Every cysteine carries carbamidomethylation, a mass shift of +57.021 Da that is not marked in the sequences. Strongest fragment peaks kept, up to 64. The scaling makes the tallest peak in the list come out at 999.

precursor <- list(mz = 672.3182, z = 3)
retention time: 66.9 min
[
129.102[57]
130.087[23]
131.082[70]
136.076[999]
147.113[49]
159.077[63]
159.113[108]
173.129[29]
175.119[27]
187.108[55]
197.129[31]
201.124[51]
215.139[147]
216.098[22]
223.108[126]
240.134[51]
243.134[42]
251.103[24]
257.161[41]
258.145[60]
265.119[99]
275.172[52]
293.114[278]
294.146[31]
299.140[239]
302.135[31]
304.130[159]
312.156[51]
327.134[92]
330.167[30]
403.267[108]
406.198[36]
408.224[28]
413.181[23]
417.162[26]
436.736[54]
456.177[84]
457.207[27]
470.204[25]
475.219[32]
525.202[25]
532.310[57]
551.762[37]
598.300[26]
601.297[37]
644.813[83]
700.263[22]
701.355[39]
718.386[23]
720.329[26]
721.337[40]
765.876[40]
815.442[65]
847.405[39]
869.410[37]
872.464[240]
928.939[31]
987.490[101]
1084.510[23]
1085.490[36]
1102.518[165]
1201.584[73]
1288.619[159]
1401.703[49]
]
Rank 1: ASYYEISVDDGPWEKQK, secure
Modified residues: none
Chemical formula: C91H131N21O31
Intensity explained: 93%
Backbone bonds with an ion: 15 of 16
Protein's organism: Homo sapiens
Precursor neutral mass: 2013.933 Da
Residues the ladder does not order: A1-S2
Marked peaks: 147.113 is y1, 275.172 is y2, 403.267 is y3, 532.310 is y4, 718.386 is y5, 815.442 is y6, 408.224 is y6++, 872.464 is y7, 436.736 is y7++, 987.490 is y8, 1102.518 is y9, 551.762 is y9++, 1201.584 is y10, 601.297 is y10++, 1288.619 is y11, 644.813 is y11++, 1401.703 is y12, 701.355 is y12++, 765.876 is y13++, 847.405 is y14++, 928.939 is y15++, 159.077 is b2, 129.102 is y1-H2O, 130.087 is y1-NH3, 257.161 is y2-H2O, 258.145 is y2-NH3, 1084.510 is y9-H2O, 1085.490 is y9-NH3, 304.130 is b3-H2O, 131.082 is a2, 294.146 is a3, 159.113 is int. SV-CO, 173.129 is int. IS-CO, 187.108 is int. SV, 201.124 is int. IS, 215.139 is int. EI-CO, 223.108 is int. SY-CO, 243.134 is int. EI, 251.103 is int. SY, 265.119 is int. YE-CO, 293.114 is int. YE, 299.140 is int. YY-CO, 302.135 is int. SVD, 312.156 is int. EIS-H2O, 327.134 is int. YY, 330.167 is int. EIS, 406.198 is int. YEI, 413.181 is int. PWE, 417.162 is int. SVDD, 456.177 is int. YYE, 470.204 is int. GPWE, 136.076 is Y immonium

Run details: Sample source (organism): Homo sapiens. Recorded for this sample: clinical group: histologically normal; time: fetal; material: liver; extract: basic reversed-phase peptide fractionation; method: basic reversed-phase fractionation, LTQ Orbitrap Elite; fraction: 16. Protease used: trypsin. The fragments were produced by HCD.